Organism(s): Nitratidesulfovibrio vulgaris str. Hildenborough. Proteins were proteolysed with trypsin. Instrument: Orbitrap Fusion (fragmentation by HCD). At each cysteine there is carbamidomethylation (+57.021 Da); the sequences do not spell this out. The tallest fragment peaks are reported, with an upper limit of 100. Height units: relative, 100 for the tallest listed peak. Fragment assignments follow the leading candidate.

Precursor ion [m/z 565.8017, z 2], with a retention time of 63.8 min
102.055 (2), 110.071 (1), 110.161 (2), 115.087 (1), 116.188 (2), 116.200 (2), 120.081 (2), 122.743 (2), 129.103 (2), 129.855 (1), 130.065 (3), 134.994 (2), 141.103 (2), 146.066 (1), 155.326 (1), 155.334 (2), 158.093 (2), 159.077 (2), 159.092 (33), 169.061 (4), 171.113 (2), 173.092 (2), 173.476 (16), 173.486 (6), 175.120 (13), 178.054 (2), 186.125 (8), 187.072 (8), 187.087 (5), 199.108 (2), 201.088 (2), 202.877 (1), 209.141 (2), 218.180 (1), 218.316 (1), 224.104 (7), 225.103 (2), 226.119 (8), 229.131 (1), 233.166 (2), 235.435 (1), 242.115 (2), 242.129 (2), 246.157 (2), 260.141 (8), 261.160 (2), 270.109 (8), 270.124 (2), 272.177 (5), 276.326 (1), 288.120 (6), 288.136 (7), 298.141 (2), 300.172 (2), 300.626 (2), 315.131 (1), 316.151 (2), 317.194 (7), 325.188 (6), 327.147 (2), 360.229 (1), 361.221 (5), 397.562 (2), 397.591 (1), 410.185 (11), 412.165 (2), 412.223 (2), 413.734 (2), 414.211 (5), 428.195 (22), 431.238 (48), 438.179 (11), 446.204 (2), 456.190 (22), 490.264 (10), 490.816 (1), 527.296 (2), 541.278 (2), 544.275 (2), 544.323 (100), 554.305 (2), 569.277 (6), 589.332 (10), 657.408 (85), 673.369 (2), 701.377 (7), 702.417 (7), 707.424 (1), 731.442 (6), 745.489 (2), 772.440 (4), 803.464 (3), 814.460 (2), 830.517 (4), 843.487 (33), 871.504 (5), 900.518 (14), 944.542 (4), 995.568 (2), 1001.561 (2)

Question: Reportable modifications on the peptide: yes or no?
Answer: No, none to report.

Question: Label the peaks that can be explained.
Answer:
175.120  y1
246.157  y2
317.194  y3
431.238  y4
544.323  y5
657.408  y6
843.487  y7
944.542  y8
1001.561  y9
187.072  b2
288.120  b3
158.093  y1-NH3
229.131  y2-NH3
414.211  y4-NH3
527.296  y5-NH3
413.734  y7-NH3^2
169.061  b2-H2O
270.109  b3-H2O
456.190  b4-H2O
569.277  b5-H2O
102.055  a1
159.077  a2
260.141  internal TW-CO
270.124  internal TW-H2O
272.177  internal WL-CO
288.136  internal TW
300.172  internal WL
159.092  imm W

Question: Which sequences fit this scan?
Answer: EGTWLINAAR (99%)
Likely also present: FLVVQDAALR, charge 2, m/z 566.33; its peaks: b2 261.160, b3 360.229, y6 673.369, y7 772.440, y8 871.504